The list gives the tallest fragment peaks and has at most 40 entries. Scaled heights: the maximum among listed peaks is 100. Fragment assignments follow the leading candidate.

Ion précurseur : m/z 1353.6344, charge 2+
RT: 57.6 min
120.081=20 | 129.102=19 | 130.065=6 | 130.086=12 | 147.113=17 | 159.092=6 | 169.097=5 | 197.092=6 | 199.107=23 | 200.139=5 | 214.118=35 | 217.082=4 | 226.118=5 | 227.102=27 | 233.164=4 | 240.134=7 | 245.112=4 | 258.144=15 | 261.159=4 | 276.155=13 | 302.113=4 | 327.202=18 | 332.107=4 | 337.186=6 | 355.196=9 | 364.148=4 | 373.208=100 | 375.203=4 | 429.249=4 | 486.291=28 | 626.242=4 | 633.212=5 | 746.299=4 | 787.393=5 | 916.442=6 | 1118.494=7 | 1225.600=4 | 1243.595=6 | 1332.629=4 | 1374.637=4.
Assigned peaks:
147.113	y1
276.155	y2
373.208	y3
486.291	y4
787.393	y6
916.442	y7
1118.494	y9
1332.629	y11
214.118	b2
327.202	b3
1243.595	b10
1374.637	b11
129.102	y1-H2O
130.086	y1-NH3
258.144	y2-H2O
355.196	y3-H2O
197.092	b2-NH3
199.107	PE-CO internal
217.082	TD internal
227.102	PE internal
233.164	LF-CO internal
261.159	LF internal
302.113	WD internal
332.107	SDE internal
364.148	FTD internal
375.203	NLF internal
120.081	F immonium
159.092	W immonium
Top hit: VNLFTDFDKYMTISDEWDIPEK, probability 99%
Calculated mass: 2705.2571 Da; Error: -1.0 ppm; Explained intensity: 87%; From protein: Eukaryotic translation initiation factor 3 subunit B (EIF3B, P55884); Protein positions: 263-284; Organism: Homo sapiens

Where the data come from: Organism: Homo sapiens. The sample was digested using trypsin. Frag. method: HCD.